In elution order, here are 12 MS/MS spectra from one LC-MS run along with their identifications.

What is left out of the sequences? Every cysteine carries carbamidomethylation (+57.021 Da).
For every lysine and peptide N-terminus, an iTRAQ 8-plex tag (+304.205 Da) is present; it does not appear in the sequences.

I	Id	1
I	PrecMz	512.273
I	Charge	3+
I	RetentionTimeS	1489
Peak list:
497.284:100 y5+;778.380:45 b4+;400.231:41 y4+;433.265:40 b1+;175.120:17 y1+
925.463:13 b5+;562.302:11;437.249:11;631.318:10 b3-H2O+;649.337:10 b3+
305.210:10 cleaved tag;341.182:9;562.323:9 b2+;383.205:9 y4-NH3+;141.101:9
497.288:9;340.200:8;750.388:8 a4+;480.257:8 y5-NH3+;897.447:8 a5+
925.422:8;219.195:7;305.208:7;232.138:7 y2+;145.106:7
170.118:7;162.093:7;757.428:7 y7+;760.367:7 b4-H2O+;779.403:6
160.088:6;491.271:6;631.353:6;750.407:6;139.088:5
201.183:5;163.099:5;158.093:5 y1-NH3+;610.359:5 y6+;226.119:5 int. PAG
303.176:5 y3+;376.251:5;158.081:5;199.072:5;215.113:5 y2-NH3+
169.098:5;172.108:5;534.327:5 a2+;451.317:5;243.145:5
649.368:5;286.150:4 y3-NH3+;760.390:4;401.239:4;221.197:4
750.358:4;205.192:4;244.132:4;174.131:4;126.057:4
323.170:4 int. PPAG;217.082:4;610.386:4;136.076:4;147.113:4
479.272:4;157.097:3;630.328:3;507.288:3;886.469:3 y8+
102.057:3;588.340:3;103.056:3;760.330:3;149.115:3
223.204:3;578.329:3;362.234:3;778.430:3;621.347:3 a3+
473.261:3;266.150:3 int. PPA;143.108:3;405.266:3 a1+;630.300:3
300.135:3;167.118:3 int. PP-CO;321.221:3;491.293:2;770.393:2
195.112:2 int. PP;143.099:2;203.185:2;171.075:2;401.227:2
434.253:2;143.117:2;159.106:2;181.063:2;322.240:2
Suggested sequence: QESEFLPPAGR, probability 0.99
Calculated monoisotopic mass: 1533.8094 Da; Cleavages seen: 10 of 10; Source protein: Protein transport protein Sec31A (SEC31A, A0ABI7YAX8); Order not shown by the fragments: none

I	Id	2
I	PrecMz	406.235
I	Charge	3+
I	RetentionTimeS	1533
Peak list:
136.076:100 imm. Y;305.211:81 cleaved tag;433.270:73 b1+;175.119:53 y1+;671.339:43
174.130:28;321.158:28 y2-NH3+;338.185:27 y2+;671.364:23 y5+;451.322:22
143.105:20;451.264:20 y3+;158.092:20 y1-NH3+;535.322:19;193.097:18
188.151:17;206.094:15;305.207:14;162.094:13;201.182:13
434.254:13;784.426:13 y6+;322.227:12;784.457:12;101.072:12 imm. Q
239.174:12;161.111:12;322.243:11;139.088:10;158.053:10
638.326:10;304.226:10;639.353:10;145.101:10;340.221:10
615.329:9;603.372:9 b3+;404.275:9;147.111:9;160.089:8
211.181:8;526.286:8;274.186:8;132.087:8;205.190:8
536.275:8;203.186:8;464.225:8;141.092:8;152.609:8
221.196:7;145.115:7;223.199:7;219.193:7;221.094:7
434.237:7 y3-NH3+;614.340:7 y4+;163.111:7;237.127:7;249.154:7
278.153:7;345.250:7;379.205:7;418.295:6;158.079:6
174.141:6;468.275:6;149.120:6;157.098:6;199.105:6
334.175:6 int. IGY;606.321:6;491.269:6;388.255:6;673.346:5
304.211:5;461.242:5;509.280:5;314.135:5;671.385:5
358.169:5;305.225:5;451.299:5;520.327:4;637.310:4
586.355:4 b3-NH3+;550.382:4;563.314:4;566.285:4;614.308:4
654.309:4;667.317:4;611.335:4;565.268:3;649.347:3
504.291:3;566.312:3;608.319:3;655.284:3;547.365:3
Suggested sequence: QIGYIYR, probability 0.99
Calculated monoisotopic mass: 1215.6919 Da; Cleavages seen: 6 of 6; Source protein: Histidine-rich glycoprotein (HRG, A0ABI7ZG80); Order not shown by the fragments: none

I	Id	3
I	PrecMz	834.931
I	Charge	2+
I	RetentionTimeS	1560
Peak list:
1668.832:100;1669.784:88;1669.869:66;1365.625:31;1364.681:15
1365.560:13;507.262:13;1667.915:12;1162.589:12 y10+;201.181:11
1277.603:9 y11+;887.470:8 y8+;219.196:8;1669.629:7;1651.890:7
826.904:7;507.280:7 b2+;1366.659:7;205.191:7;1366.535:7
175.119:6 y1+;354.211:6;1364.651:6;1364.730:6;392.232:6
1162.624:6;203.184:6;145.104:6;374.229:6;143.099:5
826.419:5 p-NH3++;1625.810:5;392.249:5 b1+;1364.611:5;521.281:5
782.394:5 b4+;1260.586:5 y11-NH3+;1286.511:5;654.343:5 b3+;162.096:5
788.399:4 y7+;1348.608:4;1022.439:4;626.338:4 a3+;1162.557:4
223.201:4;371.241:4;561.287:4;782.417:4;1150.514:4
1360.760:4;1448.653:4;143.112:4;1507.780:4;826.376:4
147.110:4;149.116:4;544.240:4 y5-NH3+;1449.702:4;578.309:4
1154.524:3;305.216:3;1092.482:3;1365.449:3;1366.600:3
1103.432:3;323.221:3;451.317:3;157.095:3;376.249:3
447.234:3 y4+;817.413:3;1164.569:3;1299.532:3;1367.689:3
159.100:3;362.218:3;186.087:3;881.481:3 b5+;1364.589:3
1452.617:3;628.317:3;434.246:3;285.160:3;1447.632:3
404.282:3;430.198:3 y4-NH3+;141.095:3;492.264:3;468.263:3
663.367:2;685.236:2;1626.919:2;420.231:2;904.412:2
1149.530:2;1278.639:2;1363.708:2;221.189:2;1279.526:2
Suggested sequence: SDFQVNLNNASR, probability 0.90
Calculated monoisotopic mass: 1667.8534 Da; Cleavages seen: 7 of 11; Source protein: Catenin delta 1 (CTNND1, A0ABI8A0H2); Order not shown by the fragments: N6-N8, N9-S11

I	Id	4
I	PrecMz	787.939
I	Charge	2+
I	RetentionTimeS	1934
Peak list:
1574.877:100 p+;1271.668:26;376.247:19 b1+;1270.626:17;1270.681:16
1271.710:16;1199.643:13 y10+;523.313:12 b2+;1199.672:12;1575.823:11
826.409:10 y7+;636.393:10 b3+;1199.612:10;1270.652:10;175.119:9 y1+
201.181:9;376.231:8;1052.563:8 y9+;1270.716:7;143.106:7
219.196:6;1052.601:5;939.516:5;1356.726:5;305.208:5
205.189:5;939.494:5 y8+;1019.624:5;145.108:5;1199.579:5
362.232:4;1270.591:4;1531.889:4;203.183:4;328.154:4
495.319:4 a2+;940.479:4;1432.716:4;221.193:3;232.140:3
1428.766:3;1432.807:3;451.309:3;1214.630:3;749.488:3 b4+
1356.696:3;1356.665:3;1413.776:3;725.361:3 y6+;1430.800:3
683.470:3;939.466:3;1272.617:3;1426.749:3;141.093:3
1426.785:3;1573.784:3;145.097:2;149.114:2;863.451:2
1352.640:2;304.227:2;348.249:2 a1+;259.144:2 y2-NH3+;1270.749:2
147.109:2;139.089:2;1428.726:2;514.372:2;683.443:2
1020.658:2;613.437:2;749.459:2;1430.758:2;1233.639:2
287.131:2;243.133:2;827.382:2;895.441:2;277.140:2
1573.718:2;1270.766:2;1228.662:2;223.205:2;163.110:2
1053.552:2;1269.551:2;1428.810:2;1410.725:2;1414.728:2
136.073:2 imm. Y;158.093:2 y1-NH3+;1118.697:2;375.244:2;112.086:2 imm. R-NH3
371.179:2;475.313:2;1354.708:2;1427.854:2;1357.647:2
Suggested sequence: AFIITGQTYTR, probability 0.99
Calculated monoisotopic mass: 1573.8771 Da; Cleavages seen: 6 of 10; Source protein: Adenylosuccinate lyase (ADSL, A0ABI8ADP7); Order not shown by the fragments: G6-T10

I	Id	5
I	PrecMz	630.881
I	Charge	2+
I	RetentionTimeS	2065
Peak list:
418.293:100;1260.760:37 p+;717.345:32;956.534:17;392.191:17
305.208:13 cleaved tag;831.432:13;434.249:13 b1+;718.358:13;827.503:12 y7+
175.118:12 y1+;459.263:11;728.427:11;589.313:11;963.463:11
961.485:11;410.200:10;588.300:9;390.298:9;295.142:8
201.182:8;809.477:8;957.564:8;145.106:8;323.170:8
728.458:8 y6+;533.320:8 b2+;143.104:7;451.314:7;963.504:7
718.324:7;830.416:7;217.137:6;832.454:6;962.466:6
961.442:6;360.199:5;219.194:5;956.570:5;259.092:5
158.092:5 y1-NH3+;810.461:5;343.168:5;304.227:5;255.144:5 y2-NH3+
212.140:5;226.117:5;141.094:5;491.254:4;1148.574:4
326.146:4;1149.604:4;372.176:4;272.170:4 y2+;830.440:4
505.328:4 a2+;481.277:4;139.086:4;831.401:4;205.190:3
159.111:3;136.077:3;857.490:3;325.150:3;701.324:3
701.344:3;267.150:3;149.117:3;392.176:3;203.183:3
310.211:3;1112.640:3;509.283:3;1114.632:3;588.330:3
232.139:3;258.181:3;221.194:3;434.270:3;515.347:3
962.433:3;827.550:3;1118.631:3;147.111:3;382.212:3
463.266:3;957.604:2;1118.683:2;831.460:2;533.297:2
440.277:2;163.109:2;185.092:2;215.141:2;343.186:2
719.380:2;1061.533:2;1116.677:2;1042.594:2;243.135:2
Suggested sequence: EVPLVFPR, probability 0.90
Calculated monoisotopic mass: 1259.7545 Da; Cleavages seen: 4 of 7; Source protein: HotDog ACOT-type domain-containing protein (ACOT9, A0ABI7VY20); Order not shown by the fragments: P3-F6

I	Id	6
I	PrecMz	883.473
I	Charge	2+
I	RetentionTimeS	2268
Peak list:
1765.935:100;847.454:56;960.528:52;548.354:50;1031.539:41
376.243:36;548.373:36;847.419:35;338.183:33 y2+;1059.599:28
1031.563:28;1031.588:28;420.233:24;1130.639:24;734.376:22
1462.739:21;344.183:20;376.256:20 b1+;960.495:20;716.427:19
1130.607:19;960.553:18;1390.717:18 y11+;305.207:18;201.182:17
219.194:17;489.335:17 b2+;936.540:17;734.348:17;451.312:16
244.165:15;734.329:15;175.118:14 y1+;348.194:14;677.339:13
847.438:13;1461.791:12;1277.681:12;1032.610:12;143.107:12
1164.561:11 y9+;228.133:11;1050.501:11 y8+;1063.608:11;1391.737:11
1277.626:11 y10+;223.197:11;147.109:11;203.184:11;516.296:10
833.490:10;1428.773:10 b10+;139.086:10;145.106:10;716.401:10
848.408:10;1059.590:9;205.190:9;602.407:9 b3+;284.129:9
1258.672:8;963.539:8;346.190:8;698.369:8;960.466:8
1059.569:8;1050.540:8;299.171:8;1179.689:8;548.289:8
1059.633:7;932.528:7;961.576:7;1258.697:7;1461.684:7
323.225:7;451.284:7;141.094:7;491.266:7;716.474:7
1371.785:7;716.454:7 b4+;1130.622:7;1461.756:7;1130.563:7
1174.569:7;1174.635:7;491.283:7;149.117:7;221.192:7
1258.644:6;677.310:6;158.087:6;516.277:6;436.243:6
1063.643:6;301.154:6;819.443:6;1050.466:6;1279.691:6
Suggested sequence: AILNPLCQVDYR, probability 0.90
Calculated monoisotopic mass: 1764.9499 Da; Cleavages seen: 6 of 11; Source protein: Protein transport protein SEC23 (SEC23B, A0ABI7VWI9); Order not shown by the fragments: P5-D10

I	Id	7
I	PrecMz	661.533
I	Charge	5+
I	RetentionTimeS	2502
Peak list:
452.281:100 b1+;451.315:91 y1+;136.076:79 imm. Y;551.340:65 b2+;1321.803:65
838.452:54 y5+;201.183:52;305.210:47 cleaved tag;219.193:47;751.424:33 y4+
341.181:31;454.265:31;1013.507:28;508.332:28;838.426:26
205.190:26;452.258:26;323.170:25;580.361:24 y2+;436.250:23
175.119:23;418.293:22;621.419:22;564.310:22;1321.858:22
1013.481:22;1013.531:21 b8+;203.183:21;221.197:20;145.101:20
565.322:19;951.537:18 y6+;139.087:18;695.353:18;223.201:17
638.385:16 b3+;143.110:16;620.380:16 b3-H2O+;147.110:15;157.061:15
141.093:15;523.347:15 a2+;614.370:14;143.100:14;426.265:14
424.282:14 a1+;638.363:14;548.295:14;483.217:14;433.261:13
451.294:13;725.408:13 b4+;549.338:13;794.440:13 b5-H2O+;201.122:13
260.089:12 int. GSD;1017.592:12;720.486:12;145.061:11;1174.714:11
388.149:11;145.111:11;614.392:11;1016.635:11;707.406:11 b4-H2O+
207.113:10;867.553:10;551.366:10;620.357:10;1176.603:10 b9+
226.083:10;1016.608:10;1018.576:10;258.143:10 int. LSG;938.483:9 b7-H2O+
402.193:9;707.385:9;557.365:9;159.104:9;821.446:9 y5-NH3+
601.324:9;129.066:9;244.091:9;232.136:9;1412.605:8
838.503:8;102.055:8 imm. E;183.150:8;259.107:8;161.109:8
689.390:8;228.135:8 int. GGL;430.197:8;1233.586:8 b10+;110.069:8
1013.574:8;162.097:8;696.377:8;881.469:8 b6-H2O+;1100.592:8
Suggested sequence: FVSSSSGGYGSSFAGGLAGSDGLLSGNEK, probability 0.90
Calculated monoisotopic mass: 3302.6516 Da; Cleavages seen: 12 of 28; Source protein: IF rod domain-containing protein (KRT19, A0ABI7Z384); Order not shown by the fragments: S5-G8, S11-L23, G26-N27

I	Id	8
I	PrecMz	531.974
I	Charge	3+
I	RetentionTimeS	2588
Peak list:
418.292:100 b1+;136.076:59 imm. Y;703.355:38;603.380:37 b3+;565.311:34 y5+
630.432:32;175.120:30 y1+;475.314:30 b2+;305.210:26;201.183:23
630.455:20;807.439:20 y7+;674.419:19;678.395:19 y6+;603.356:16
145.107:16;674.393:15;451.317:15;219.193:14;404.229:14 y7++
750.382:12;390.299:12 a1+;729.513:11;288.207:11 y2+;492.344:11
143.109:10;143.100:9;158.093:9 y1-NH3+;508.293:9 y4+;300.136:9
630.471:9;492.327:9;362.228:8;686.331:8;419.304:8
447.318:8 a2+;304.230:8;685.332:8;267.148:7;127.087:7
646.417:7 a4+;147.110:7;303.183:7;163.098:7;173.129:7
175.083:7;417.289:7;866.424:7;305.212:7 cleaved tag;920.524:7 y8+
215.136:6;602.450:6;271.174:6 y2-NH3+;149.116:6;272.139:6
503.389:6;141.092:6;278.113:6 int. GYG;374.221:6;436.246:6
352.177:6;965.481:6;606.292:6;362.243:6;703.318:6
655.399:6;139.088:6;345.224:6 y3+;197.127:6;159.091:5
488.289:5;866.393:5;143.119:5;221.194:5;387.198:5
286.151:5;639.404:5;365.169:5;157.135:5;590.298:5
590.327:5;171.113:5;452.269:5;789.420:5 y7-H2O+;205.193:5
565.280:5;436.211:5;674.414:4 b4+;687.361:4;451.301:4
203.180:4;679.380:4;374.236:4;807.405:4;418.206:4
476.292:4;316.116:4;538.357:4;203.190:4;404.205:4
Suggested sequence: LGQALELGYGLR, probability 0.99
Calculated monoisotopic mass: 1592.9193 Da; Cleavages seen: 11 of 11; Source protein: Aldehyde dehydrogenase domain-containing protein (ALDH16A1, A0ABI7Z6V8); Order not shown by the fragments: none

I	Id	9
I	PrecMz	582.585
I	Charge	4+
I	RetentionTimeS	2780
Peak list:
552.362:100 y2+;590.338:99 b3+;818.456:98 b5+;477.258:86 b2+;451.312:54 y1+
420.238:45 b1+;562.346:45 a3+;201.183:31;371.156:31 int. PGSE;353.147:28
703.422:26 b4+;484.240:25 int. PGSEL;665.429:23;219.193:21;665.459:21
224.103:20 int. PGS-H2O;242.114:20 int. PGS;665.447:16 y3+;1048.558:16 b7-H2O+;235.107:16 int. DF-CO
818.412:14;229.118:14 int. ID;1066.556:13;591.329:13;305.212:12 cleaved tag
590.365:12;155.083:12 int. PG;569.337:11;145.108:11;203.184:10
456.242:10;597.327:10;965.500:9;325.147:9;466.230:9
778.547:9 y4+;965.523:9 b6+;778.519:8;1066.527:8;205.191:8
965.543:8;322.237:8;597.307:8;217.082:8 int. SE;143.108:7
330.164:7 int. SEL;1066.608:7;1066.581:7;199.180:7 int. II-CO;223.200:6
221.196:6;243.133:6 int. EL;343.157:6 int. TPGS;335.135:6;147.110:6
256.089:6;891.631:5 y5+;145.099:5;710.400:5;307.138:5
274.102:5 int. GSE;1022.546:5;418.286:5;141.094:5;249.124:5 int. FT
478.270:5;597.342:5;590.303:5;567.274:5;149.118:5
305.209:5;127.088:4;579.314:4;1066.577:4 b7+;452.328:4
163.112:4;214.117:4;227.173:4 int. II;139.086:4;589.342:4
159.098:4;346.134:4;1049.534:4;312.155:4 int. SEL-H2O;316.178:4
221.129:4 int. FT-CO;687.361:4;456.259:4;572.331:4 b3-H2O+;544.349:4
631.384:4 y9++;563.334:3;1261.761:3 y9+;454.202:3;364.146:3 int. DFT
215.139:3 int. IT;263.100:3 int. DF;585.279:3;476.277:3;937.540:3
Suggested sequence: DGIIDFTPGSELLITK, probability 0.99
Calculated monoisotopic mass: 2326.3245 Da; Cleavages seen: 12 of 15; Source protein: Myosin IC (MYO1C, A0ABI8ALD7); Order not shown by the fragments: P8-E11

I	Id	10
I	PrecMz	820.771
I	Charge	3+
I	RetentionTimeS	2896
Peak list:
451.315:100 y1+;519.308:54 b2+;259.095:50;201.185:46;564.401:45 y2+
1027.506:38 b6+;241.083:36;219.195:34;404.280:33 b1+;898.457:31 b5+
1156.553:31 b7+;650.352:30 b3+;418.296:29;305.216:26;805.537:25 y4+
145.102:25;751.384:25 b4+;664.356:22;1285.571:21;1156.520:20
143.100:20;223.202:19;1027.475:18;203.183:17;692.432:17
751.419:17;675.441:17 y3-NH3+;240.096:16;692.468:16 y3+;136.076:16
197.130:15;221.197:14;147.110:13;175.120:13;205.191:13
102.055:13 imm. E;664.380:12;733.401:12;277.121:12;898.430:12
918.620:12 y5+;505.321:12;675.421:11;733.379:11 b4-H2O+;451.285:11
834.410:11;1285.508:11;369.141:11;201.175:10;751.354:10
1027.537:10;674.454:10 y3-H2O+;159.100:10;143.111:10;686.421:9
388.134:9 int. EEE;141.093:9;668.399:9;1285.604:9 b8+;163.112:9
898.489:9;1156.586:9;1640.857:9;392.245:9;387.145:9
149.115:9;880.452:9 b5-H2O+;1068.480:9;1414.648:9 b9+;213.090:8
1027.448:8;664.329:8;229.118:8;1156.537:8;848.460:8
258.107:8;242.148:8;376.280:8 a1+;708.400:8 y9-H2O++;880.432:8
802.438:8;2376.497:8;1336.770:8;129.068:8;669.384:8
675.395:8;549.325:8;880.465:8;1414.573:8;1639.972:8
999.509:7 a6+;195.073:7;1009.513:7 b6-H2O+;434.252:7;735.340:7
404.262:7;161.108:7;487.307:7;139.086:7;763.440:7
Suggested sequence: VDMTFEEEEQLLQLK, probability 0.99
Calculated monoisotopic mass: 2459.3079 Da; Cleavages seen: 14 of 14; Source protein: peptidylprolyl isomerase (FKBP8, A0ABI8AP23); Order not shown by the fragments: none

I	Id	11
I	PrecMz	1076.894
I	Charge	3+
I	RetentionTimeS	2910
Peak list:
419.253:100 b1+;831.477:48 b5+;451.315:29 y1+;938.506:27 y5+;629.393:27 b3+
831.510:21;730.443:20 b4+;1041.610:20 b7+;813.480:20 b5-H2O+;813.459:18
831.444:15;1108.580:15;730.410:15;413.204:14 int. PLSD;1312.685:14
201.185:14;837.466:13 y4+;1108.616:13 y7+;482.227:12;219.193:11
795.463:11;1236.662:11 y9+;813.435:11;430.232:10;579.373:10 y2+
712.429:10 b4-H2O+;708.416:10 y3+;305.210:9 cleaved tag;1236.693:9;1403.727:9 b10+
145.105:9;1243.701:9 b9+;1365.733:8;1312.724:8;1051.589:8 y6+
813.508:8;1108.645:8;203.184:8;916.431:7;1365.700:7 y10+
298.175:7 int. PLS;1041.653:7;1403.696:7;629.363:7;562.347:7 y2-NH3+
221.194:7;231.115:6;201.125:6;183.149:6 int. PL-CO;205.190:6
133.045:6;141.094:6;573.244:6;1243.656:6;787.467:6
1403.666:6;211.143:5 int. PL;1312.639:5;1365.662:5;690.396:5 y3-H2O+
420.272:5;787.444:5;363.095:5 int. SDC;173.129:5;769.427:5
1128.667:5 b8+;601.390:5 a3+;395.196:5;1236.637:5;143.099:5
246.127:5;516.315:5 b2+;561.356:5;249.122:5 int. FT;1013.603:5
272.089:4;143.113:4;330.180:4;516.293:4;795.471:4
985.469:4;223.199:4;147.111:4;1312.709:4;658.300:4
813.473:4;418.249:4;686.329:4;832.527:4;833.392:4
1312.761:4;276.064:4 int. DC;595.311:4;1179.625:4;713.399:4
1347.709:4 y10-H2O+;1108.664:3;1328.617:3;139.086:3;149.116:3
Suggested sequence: NPLTTPLSDCIFTVEGAGLTEEQK, probability 0.99
Calculated monoisotopic mass: 3227.6845 Da; Cleavages seen: 18 of 23; Source protein: Protein-glutamine gamma-glutamyltransferase 2 (TGM2, A0ABI7XYT1); Order not shown by the fragments: P6-L7, I11-V14, G16-A17

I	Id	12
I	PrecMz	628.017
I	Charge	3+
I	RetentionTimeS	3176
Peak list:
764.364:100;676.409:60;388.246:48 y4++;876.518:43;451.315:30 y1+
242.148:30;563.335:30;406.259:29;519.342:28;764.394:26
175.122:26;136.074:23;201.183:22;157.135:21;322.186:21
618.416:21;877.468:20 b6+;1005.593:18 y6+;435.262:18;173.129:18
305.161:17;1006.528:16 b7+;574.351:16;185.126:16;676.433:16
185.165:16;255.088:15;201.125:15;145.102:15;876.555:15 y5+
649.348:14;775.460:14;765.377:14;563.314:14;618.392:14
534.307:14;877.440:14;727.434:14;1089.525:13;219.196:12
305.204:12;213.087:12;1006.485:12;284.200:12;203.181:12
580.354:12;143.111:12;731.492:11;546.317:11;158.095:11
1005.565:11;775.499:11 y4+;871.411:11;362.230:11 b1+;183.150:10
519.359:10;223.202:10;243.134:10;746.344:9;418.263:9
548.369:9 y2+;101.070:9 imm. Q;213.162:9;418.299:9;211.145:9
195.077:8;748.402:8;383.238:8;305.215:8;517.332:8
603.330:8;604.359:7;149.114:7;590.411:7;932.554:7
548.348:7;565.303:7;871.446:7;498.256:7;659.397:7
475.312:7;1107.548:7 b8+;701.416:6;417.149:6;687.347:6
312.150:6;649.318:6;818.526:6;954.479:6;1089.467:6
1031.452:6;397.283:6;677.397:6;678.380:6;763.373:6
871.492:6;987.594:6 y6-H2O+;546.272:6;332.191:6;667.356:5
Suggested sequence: GSGRSQETLNPK, probability 0.90
Calculated monoisotopic mass: 1881.0529 Da; Cleavages seen: 6 of 11; Source protein: StAR related lipid transfer domain containing 9 (STARD9, A0ABI7XKE0); Order not shown by the fragments: S2-Q6, L9-N10

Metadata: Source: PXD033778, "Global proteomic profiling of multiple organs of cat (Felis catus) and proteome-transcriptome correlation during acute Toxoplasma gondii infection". The material is from Felis catus. Experimental condition: time: 7 days post-infection. Enzyme: trypsin. Instrument: TripleTOF 5600.